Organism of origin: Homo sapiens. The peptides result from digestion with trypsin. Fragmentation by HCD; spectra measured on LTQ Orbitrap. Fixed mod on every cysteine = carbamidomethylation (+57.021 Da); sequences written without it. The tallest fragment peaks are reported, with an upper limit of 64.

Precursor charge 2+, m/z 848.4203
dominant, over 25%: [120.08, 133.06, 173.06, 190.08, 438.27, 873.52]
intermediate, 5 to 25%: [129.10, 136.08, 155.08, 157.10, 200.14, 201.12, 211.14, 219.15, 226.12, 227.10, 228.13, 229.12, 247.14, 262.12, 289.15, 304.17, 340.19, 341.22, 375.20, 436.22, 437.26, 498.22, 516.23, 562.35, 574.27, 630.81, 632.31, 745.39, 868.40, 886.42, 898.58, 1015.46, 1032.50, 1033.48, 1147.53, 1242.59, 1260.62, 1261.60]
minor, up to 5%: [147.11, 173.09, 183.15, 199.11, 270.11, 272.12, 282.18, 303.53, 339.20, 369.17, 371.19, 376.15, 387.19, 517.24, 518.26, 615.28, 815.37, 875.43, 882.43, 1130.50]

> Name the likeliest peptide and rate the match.
VEGTEPTTAFNLFVGN [0.99]

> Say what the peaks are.
| m/z | ion |
|---|---|
| 120.08 | F immonium |
| 133.06 | y(1) |
| 190.08 | y(2) |
| 173.06 | y(2)-17 |
| 289.15 | y(3) |
| 1147.53 | b(11) |
| 1260.62 | b(12) |
| 229.12 | b(2) |
| 886.42 | b(9) |
| 247.14 | internal FV |
| 375.20 | internal FNL |
| 219.15 | internal FV-28 |
| 129.10 | internal VG-28 |
| 201.12 | a(2) |
| 632.31 | internal PTTAFN |
| 227.10 | internal EP |
| 498.22 | b(5)-18 |
| 516.23 | b(5) |
| 262.12 | internal FN |
| 436.22 | y(4) |
| 1033.48 | b(10) |
| 1242.59 | b(12)-18 |
| 868.40 | b(9)-18 |
| 228.13 | internal NL |
| 155.08 | internal TA-18 |
| 304.17 | internal FVG |
| 200.14 | internal NL-28 |
| 1015.46 | b(10)-18 |
| 157.10 | internal VG |
| 518.26 | internal PTTAF |
| 369.17 | b(4)-18 |
| 371.19 | internal PTTA |
| 173.09 | internal TA |
| 387.19 | b(4) |
| 815.37 | b(8) |
| 1130.50 | b(11)-17 |
| 199.11 | internal PT |
| 272.12 | y(3)-17 |

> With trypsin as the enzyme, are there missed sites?
None were missed.

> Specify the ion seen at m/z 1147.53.
The identity of the m/z 1147.53 peak is b(11): the first 11 residues (VEGTEPTTAFN), charge 1+.

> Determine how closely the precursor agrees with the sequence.
Error +6.4 ppm vs. calculated m/z 848.4149.

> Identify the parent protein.
Nucleolin (NCL, P19338), residues 298 to 313.